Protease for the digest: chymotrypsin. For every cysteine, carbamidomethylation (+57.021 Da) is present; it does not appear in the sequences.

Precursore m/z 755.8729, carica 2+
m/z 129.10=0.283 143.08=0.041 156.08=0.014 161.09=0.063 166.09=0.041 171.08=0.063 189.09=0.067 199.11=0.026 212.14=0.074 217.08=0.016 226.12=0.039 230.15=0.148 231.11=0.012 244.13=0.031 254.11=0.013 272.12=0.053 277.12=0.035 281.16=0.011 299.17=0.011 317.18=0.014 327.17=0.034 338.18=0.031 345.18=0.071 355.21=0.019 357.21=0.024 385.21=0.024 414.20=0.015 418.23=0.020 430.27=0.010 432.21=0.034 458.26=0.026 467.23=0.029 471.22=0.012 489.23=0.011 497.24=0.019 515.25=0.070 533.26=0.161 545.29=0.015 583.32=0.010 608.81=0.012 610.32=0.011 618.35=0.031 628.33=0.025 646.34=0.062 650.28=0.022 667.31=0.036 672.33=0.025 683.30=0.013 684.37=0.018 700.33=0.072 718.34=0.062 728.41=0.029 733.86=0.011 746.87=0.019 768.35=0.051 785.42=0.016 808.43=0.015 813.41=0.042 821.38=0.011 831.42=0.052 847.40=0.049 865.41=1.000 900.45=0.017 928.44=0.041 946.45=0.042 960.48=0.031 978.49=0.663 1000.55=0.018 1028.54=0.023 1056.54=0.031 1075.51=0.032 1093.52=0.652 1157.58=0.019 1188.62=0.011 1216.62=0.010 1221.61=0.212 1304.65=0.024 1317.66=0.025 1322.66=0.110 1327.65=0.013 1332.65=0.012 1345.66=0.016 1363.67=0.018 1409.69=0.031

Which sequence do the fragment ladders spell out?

Precursor: m/z 755.8729; charge: 2+; neutral mass: 1509.731 Da.

y ladder, read from the C-terminal end, beginning with water plus a proton (19.018):
y1 166.09: +147.07 = F
y(n) 667.31: +501.22 = an unassigned stretch
y(n) 768.35: +101.04 = T
y(n) 865.41: +97.06 = P
y(n) 978.49: +113.08 = L/I
y(n) 1093.52: +115.03 = D
y(n) 1221.61: +128.09 = K
y(n) 1322.66: +101.05 = T
y(n) 1409.69: +87.03 = S
Gap from the last y ion to MH+: 101.05 = T

b ladder from the N-terminus, baseline proton = 1.007:
b2 189.09: +188.08 = a gap that may be S + T (this step gives no order)
b4 418.23: +229.14 = a gap that may be K + T (this step gives no order)
b5 533.26: +115.03 = D
b6 646.34: +113.08 = L/I
b(n) 1000.55: +354.21 = an unassigned stretch
b(n) 1216.62: +216.07 = a gap that may be D + T, or E + S (this step gives no order)
b(n) 1345.66: +129.04 = E
MH+ - H2O - last b ion: 147.07 = F

Between the cleavages of b 1000.55 and y 667.31, by the precursor mass: 156.11 = R

Result: TSTKDLPTR{216.07}EF, incomplete where a mass is shown. Each L may be isoleucine.

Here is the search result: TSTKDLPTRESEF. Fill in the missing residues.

ES weighs 216.075, for the gap of 216.07.
The whole peptide comes to 1509.731 Da, against 1509.731 measured.

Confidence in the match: firm
Marked peaks:
| m/z | ion |
|---|---|
| 161.09 | a2 |
| 166.09 | y1 |
| 171.08 | b2-H2O |
| 189.09 | b2 |
| 199.11 | int(PT) |
| 212.14 | int(TK-H2O) |
| 217.08 | int(ES) |
| 230.15 | int(TK) |
| 244.13 | int(KD) |
| 272.12 | b3-H2O |
| 277.12 | y2-H2O |
| 299.17 | int(STK-H2O) |
| 317.18 | int(STK) |
| 327.17 | int(TKD-H2O) |
| 345.18 | int(TKD) |
| 355.21 | int(PTR) |
| 357.21 | int(KDL) |
| 418.23 | b4 |
| 432.21 | int(STKD) |
| 458.26 | int(TKDL) |
| 515.25 | b5-H2O |
| 533.26 | b5 |
| 608.81 | b11++ |
| 618.35 | a6 |
| 628.33 | b6-H2O |
| 646.34 | b6 |
| 650.28 | y5-NH3 |
| 667.31 | y5 |
| 700.33 | int(PTRESE) |
| 746.87 | precursor-H2O++ |
| 768.35 | y6 |
| 847.40 | y7-H2O |
| 865.41 | y7 |
| 960.48 | y8-H2O |
| 978.49 | y8 |
| 1000.55 | b9 |
| 1075.51 | y9-H2O |
| 1093.52 | y9 |
| 1188.62 | a11 |
| 1216.62 | b11 |
| 1221.61 | y10 |
| 1304.65 | y11-H2O |
| 1317.66 | a12 |
| 1322.66 | y11 |
| 1327.65 | b12-H2O |
| 1345.66 | b12 |
| 1409.69 | y12 |